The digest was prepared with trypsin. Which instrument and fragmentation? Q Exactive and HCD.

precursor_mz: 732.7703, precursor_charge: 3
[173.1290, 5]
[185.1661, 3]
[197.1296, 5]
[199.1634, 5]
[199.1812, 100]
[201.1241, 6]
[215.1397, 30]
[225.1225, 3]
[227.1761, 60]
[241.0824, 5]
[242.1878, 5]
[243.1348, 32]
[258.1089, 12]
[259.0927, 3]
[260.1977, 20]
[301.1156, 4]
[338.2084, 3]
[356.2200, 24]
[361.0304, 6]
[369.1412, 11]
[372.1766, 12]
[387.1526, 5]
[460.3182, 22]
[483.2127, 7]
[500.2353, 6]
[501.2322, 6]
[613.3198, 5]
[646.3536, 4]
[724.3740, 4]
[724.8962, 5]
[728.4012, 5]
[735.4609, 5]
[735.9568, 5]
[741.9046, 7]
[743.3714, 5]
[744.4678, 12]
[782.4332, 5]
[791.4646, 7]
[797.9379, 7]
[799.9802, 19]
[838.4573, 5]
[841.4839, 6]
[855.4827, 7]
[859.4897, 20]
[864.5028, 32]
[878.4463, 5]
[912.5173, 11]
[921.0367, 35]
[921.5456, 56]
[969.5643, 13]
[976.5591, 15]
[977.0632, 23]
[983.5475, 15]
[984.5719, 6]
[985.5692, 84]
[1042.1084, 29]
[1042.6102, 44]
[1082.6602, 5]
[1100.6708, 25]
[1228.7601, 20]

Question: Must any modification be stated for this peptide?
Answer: None.

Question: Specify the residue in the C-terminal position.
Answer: Lysine, K.

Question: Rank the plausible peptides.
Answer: ILELEEQLKLKDNAVTVIK (99%)

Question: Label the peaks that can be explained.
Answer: 260.20 [y(2)] | 460.32 [y(4)] | 744.47 [y(7)] | 859.49 [y(8)] | 1100.67 [y(10)] | 1228.76 [y(11)] | 735.46 [y(13)++] | 799.98 [y(14)++] | 864.50 [y(15)++] | 921.04 [y(16)++] | 985.57 [y(17)++] | 1042.11 [y(18)++] | 227.18 [b(2)] | 356.22 [b(3)] | 242.19 [y(2)-H2O] | 841.48 [y(8)-H2O] | 969.56 [y(9)-H2O] | 1082.66 [y(10)-H2O] | 791.46 [y(14)-NH3++] | 976.56 [y(17)-H2O++] | 977.06 [y(17)-NH3++] | 338.21 [b(3)-H2O] | 199.18 [a(2)] | 173.13 [int(VT-CO)] | 201.12 [int(VT)] | 215.14 [int(LE-CO)] | 225.12 [int(LE-H2O)] | 241.08 [int(EE-H2O)] | 243.13 [int(LE)] | 258.11 [int(EQ)] | 259.09 [int(EE)] | 301.12 [int(DNA)] | 369.14 [int(EEQ-H2O)] | 372.18 [int(ELE)] | 387.15 [int(EEQ)] | 500.24 [int(LEEQ)] | 735.96 [y(13)++ isotope] | 921.55 [y(16)++ isotope] | 1042.61 [y(18)++ isotope]

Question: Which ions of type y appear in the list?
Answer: y2, y4, y7, y8, y10, y11, y13, y14, y15, y16, y17 and y18.